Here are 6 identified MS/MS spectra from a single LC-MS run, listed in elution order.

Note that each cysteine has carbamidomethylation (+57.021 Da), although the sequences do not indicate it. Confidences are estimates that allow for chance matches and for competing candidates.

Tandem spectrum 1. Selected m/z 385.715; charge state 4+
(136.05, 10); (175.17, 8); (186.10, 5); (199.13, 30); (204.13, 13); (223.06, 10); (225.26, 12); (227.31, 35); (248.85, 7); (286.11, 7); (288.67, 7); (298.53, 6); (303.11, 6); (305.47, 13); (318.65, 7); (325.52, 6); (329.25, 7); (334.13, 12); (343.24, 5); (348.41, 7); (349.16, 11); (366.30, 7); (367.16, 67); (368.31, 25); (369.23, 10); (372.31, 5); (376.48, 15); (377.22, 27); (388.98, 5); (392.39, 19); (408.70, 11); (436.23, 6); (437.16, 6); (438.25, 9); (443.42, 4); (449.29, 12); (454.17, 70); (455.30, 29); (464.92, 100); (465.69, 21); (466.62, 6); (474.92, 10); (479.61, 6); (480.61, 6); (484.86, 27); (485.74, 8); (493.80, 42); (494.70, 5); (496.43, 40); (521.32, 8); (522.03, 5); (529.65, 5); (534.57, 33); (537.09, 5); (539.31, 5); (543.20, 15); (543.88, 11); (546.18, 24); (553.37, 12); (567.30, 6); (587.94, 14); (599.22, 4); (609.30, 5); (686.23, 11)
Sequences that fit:
- PHLTVSHLTVSYGK at M+1	high, 99%
Mods: none; Observed mass: 1538.831 Da (M+1 peak)
Explained peaks:
(136.05, 10) immonium Y; (175.17, 8) unassigned; (186.10, 5) y2-18; (199.13, 30) unassigned; (204.13, 13) y2; (223.06, 10) unassigned; (225.26, 12) b4^2+; (227.31, 35) unassigned; (248.85, 7) unassigned; (286.11, 7) unassigned; (288.67, 7) unassigned; (298.53, 6) unassigned; (303.11, 6) unassigned; (305.47, 13) unassigned; (318.65, 7) unassigned; (325.52, 6) unassigned; (329.25, 7) unassigned; (334.13, 12) unassigned; (343.24, 5) unassigned; (348.41, 7) unassigned; (349.16, 11) y3-18; (366.30, 7) unassigned; (367.16, 67) y3; (368.31, 25) unassigned; (369.23, 10) unassigned; (372.31, 5) unassigned; (376.48, 15) unassigned; (377.22, 27) unassigned; (388.98, 5) unassigned; (392.39, 19) unassigned; (408.70, 11) unassigned; (436.23, 6) y4-18; (437.16, 6) unassigned; (438.25, 9) unassigned; (443.42, 4) b8^2+; (449.29, 12) b4; (454.17, 70) y4; (455.30, 29) y4 13C; (464.92, 100) b13^3+; (465.69, 21) unassigned; (466.62, 6) unassigned; (474.92, 10) unassigned; (479.61, 6) unassigned; (480.61, 6) unassigned; (484.86, 27) b9-18^2+; (485.74, 8) unassigned; (493.80, 42) b9^2+; (494.70, 5) unassigned; (496.43, 40) y9^2+; (521.32, 8) unassigned; (522.03, 5) unassigned; (529.65, 5) unassigned; (534.57, 33) b10-18^2+; (537.09, 5) unassigned; (539.31, 5) unassigned; (543.20, 15) b10^2+; (543.88, 11) unassigned; (546.18, 24) unassigned; (553.37, 12) y5; (567.30, 6) unassigned; (587.94, 14) unassigned; (599.22, 4) unassigned; (609.30, 5) unassigned; (686.23, 11) unassigned

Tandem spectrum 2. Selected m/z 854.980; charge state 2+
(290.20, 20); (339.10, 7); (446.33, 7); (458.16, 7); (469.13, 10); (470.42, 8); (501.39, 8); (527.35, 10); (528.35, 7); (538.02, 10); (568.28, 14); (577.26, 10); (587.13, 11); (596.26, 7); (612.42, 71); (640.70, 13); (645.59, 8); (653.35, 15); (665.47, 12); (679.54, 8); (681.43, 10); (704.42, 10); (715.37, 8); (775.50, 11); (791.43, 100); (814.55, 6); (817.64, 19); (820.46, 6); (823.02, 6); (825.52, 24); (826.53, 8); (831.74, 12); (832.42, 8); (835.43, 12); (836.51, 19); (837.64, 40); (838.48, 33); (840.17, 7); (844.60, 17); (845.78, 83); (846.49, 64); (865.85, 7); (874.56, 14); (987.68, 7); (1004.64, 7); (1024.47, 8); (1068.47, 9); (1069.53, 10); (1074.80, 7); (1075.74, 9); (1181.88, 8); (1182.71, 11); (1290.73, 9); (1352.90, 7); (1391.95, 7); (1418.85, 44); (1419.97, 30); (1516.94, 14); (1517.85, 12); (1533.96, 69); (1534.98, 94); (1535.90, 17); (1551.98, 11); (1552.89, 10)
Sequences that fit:
- RTVAVLGHGISVVEDR at M+1	high, 99%
Mods: none; Observed mass: 1707.945 Da (M+1 peak)
Explained peaks:
(290.20, 20) y2; (339.10, 7) unassigned; (446.33, 7) b9^2+; (458.16, 7) unassigned; (469.13, 10) unassigned; (470.42, 8) unassigned; (501.39, 8) y4-17; (527.35, 10) b5; (528.35, 7) unassigned; (538.02, 10) unassigned; (568.28, 14) unassigned; (577.26, 10) unassigned; (587.13, 11) unassigned; (596.26, 7) unassigned; (612.42, 71) a6; (640.70, 13) b6; (645.59, 8) b13^2+; (653.35, 15) unassigned; (665.47, 12) unassigned; (679.54, 8) b7-18; (681.43, 10) unassigned; (704.42, 10) y6; (715.37, 8) unassigned; (775.50, 11) unassigned; (791.43, 100) unassigned; (814.55, 6) unassigned; (817.64, 19) y7 or b8-17; (820.46, 6) unassigned; (823.02, 6) unassigned; (825.52, 24) unassigned; (826.53, 8) unassigned; (831.74, 12) unassigned; (832.42, 8) unassigned; (835.43, 12) unassigned; (836.51, 19) unassigned; (837.64, 40) unassigned; (838.48, 33) unassigned; (840.17, 7) unassigned; (844.60, 17) unassigned; (845.78, 83) precursor-18^2+; (846.49, 64) unassigned; (865.85, 7) unassigned; (874.56, 14) y8; (987.68, 7) b10-17; (1004.64, 7) b10; (1024.47, 8) unassigned; (1068.47, 9) y10; (1069.53, 10) unassigned; (1074.80, 7) b11-17; (1075.74, 9) unassigned; (1181.88, 8) y11; (1182.71, 11) unassigned; (1290.73, 9) unassigned; (1352.90, 7) unassigned; (1391.95, 7) unassigned; (1418.85, 44) b14; (1419.97, 30) b14 13C; (1516.94, 14) b15-17; (1517.85, 12) b15-17 13C; (1533.96, 69) b15; (1534.98, 94) y15-17; (1535.90, 17) y15-17 13C; (1551.98, 11) y15; (1552.89, 10) y15 13C

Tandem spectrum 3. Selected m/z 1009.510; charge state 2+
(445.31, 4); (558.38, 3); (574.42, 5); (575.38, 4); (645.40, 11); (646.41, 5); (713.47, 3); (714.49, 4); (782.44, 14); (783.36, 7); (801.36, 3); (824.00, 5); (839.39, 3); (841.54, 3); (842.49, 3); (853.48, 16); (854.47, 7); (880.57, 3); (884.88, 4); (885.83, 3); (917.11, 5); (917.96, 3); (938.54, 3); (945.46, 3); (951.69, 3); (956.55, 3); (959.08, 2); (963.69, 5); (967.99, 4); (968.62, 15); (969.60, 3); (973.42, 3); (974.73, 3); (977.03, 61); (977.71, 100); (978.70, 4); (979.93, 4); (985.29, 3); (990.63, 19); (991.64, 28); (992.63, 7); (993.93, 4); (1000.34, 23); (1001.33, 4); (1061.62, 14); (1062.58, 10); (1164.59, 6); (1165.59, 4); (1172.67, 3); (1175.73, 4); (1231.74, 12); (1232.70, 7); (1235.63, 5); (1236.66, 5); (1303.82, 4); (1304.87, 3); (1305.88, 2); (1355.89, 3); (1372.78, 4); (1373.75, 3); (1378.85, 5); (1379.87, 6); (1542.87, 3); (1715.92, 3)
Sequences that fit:
- ALGSM[Oxidation]YFGLAHAHSLAAAGR at M+1	high, 99%
Mods: oxidation on M5; Observed mass: 2017.005 Da (M+1 peak)
Explained peaks:
(445.31, 4) y5; (558.38, 3) y6; (574.42, 5) unassigned; (575.38, 4) unassigned; (645.40, 11) y7; (646.41, 5) y7 13C; (713.47, 3) unassigned; (714.49, 4) unassigned; (782.44, 14) y8; (783.36, 7) y8 13C; (801.36, 3) unassigned; (824.00, 5) unassigned; (839.39, 3) unassigned; (841.54, 3) unassigned; (842.49, 3) unassigned; (853.48, 16) y9; (854.47, 7) y9 13C; (880.57, 3) unassigned; (884.88, 4) unassigned; (885.83, 3) unassigned; (917.11, 5) y18^2+; (917.96, 3) unassigned; (938.54, 3) b9-18; (945.46, 3) unassigned; (951.69, 3) unassigned; (956.55, 3) b9; (959.08, 2) unassigned; (963.69, 5) unassigned; (967.99, 4) unassigned; (968.62, 15) unassigned; (969.60, 3) unassigned; (973.42, 3) unassigned; (974.73, 3) unassigned; (977.03, 61) unassigned; (977.71, 100) unassigned; (978.70, 4) unassigned; (979.93, 4) unassigned; (985.29, 3) unassigned; (990.63, 19) y10; (991.64, 28) unassigned; (992.63, 7) unassigned; (993.93, 4) unassigned; (1000.34, 23) precursor-18^2+; (1001.33, 4) unassigned; (1061.62, 14) y11; (1062.58, 10) y11 13C; (1164.59, 6) b11; (1165.59, 4) b11 13C; (1172.67, 3) unassigned; (1175.73, 4) unassigned; (1231.74, 12) y13; (1232.70, 7) y13 13C; (1235.63, 5) b12; (1236.66, 5) unassigned; (1303.82, 4) unassigned; (1304.87, 3) unassigned; (1305.88, 2) unassigned; (1355.89, 3) unassigned; (1372.78, 4) b13; (1373.75, 3) b13 13C; (1378.85, 5) y14; (1379.87, 6) y14 13C; (1542.87, 3) unassigned; (1715.92, 3) unassigned

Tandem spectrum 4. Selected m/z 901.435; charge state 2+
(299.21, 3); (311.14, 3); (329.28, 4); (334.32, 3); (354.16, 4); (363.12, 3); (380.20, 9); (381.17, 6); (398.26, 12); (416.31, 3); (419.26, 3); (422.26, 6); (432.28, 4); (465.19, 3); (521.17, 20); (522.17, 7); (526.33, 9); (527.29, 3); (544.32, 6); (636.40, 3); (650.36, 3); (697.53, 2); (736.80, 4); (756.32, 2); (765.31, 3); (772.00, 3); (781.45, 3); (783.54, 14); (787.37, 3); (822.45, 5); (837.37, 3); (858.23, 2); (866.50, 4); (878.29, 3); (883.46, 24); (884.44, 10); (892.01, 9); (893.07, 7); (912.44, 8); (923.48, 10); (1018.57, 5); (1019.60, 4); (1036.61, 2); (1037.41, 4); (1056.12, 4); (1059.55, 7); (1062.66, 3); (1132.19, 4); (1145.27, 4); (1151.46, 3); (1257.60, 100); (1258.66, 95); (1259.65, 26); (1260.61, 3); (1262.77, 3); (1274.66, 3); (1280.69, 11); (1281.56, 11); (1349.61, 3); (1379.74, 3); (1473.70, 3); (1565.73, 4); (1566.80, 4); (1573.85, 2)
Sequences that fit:
- LNTSKPTFEFDVSCR at M+1	high, 99%
Mods: only the fixed ones; Observed mass: 1800.855 Da (M+1 peak)
Explained peaks:
(299.21, 3) unassigned; (311.14, 3) b3-18; (329.28, 4) b3; (334.32, 3) unassigned; (354.16, 4) unassigned; (363.12, 3) unassigned; (380.20, 9) unassigned; (381.17, 6) unassigned; (398.26, 12) b4-18; (416.31, 3) b4; (419.26, 3) unassigned; (422.26, 6) y3; (432.28, 4) unassigned; (465.19, 3) unassigned; (521.17, 20) y4; (522.17, 7) y4 13C; (526.33, 9) b5-18; (527.29, 3) unassigned; (544.32, 6) b5; (636.40, 3) y5; (650.36, 3) unassigned; (697.53, 2) unassigned; (736.80, 4) unassigned; (756.32, 2) unassigned; (765.31, 3) y6-18; (772.00, 3) unassigned; (781.45, 3) unassigned; (783.54, 14) y6; (787.37, 3) y13^2+; (822.45, 5) unassigned; (837.37, 3) unassigned; (858.23, 2) unassigned; (866.50, 4) unassigned; (878.29, 3) unassigned; (883.46, 24) unassigned; (884.44, 10) unassigned; (892.01, 9) precursor-18^2+; (893.07, 7) unassigned; (912.44, 8) y7; (923.48, 10) unassigned; (1018.57, 5) b9; (1019.60, 4) unassigned; (1036.61, 2) unassigned; (1037.41, 4) unassigned; (1056.12, 4) unassigned; (1059.55, 7) y8; (1062.66, 3) unassigned; (1132.19, 4) unassigned; (1145.27, 4) unassigned; (1151.46, 3) unassigned; (1257.60, 100) y10; (1258.66, 95) y10 13C; (1259.65, 26) unassigned; (1260.61, 3) unassigned; (1262.77, 3) b11-18; (1274.66, 3) unassigned; (1280.69, 11) b11; (1281.56, 11) b11 13C; (1349.61, 3) unassigned; (1379.74, 3) b12; (1473.70, 3) unassigned; (1565.73, 4) unassigned; (1566.80, 4) unassigned; (1573.85, 2) y13

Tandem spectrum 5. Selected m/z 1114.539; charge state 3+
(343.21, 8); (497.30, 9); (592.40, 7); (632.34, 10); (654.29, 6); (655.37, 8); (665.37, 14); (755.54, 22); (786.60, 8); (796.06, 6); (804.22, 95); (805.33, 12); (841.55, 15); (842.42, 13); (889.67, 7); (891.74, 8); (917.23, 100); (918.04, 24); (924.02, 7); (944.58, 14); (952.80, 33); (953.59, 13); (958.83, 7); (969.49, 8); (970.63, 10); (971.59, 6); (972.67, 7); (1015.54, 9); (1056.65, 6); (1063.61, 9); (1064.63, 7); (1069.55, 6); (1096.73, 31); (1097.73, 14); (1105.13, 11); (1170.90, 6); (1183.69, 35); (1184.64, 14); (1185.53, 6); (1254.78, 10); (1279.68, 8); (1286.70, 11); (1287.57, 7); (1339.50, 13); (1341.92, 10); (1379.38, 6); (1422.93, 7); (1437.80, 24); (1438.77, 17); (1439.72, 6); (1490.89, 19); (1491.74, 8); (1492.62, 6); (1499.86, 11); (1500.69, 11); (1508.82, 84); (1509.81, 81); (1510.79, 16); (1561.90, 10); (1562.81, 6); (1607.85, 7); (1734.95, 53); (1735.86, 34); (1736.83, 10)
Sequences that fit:
- QEAPAPAPEATSESAAPEPPASAPAASATNEVAPR at M+1	high, 99%
Mods: none; Observed mass: 3340.595 Da (M+1 peak)
Explained peaks:
(343.21, 8) unassigned; (497.30, 9) b5; (592.40, 7) y12^2+; (632.34, 10) unassigned; (654.29, 6) unassigned; (655.37, 8) unassigned; (665.37, 14) b7; (755.54, 22) y16^2+; (786.60, 8) y7; (796.06, 6) unassigned; (804.22, 95) y17^2+; (805.33, 12) unassigned; (841.55, 15) unassigned; (842.42, 13) unassigned; (889.67, 7) unassigned; (891.74, 8) unassigned; (917.23, 100) y19^2+; (918.04, 24) unassigned; (924.02, 7) unassigned; (944.58, 14) y9; (952.80, 33) y20^2+; (953.59, 13) unassigned; (958.83, 7) unassigned; (969.49, 8) unassigned; (970.63, 10) unassigned; (971.59, 6) unassigned; (972.67, 7) unassigned; (1015.54, 9) y10; (1056.65, 6) unassigned; (1063.61, 9) b11; (1064.63, 7) b11 13C; (1069.55, 6) y11-17; (1096.73, 31) unassigned; (1097.73, 14) unassigned; (1105.13, 11) unassigned; (1170.90, 6) unassigned; (1183.69, 35) y12; (1184.64, 14) y12 13C; (1185.53, 6) unassigned; (1254.78, 10) y13; (1279.68, 8) b13; (1286.70, 11) unassigned; (1287.57, 7) unassigned; (1339.50, 13) unassigned; (1341.92, 10) y14; (1379.38, 6) unassigned; (1422.93, 7) y30^2+; (1437.80, 24) b15; (1438.77, 17) b15 13C; (1439.72, 6) unassigned; (1490.89, 19) b32-18^2+ or b16-18; (1491.74, 8) unassigned; (1492.62, 6) unassigned; (1499.86, 11) b32^2+; (1500.69, 11) unassigned; (1508.82, 84) b16; (1509.81, 81) y16; (1510.79, 16) y16 13C; (1561.90, 10) unassigned; (1562.81, 6) unassigned; (1607.85, 7) unassigned; (1734.95, 53) b18; (1735.86, 34) unassigned; (1736.83, 10) unassigned

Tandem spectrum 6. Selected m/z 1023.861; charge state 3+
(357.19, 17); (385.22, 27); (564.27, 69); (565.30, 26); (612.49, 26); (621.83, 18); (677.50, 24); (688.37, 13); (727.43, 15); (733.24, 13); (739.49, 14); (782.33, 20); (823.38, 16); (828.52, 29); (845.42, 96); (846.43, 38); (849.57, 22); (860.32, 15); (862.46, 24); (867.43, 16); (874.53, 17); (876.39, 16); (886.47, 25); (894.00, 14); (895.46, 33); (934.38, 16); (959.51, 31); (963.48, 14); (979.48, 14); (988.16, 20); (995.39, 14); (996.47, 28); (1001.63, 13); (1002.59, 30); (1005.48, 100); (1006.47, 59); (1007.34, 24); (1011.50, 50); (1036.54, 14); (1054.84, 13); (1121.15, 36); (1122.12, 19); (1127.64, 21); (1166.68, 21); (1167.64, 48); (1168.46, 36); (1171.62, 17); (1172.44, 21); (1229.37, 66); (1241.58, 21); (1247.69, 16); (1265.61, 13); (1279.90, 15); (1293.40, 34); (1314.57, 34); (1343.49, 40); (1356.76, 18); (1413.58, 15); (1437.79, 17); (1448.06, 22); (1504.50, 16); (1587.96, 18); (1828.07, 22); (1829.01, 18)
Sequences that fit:
- AAEIVKDTPGAILASQFDNPANPAIHHDR at M+1	high, 98%
Mods: none; Observed mass: 3068.561 Da (M+1 peak)
Explained peaks:
(357.19, 17) a4; (385.22, 27) b4; (564.27, 69) y4; (565.30, 26) y4 13C; (612.49, 26) unassigned; (621.83, 18) unassigned; (677.50, 24) y5; (688.37, 13) unassigned; (727.43, 15) b7; (733.24, 13) unassigned; (739.49, 14) unassigned; (782.33, 20) unassigned; (823.38, 16) unassigned; (828.52, 29) b8; (845.42, 96) y7; (846.43, 38) y7 13C; (849.57, 22) unassigned; (860.32, 15) y15^2+; (862.46, 24) y24^3+; (867.43, 16) unassigned; (874.53, 17) unassigned; (876.39, 16) unassigned; (886.47, 25) y16-18^2+; (894.00, 14) unassigned; (895.46, 33) y16^2+; (934.38, 16) unassigned; (959.51, 31) y8; (963.48, 14) unassigned; (979.48, 14) unassigned; (988.16, 20) unassigned; (995.39, 14) unassigned; (996.47, 28) unassigned; (1001.63, 13) unassigned; (1002.59, 30) unassigned; (1005.48, 100) unassigned; (1006.47, 59) unassigned; (1007.34, 24) unassigned; (1011.50, 50) b20-18^2+ or b20-17^2+; (1036.54, 14) b11-17; (1054.84, 13) unassigned; (1121.15, 36) y21^2+; (1122.12, 19) unassigned; (1127.64, 21) y10; (1166.68, 21) b12; (1167.64, 48) unassigned; (1168.46, 36) unassigned; (1171.62, 17) y22^2+; (1172.44, 21) unassigned; (1229.37, 66) y23^2+; (1241.58, 21) y11; (1247.69, 16) unassigned; (1265.61, 13) unassigned; (1279.90, 15) unassigned; (1293.40, 34) y24^2+; (1314.57, 34) unassigned; (1343.49, 40) unassigned; (1356.76, 18) y12; (1413.58, 15) unassigned; (1437.79, 17) b15; (1448.06, 22) b28^2+; (1504.50, 16) unassigned; (1587.96, 18) unassigned; (1828.07, 22) b18; (1829.01, 18) b18 13C

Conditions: This one is from Cutibacterium granulosum DSM 20700. The proteins underwent trypsin digestion. Tandem mass spectra were obtained on Orbitrap Fusion Lumos by means of CID fragmentation. Expect fragment mass errors of up to 0.5 m/z.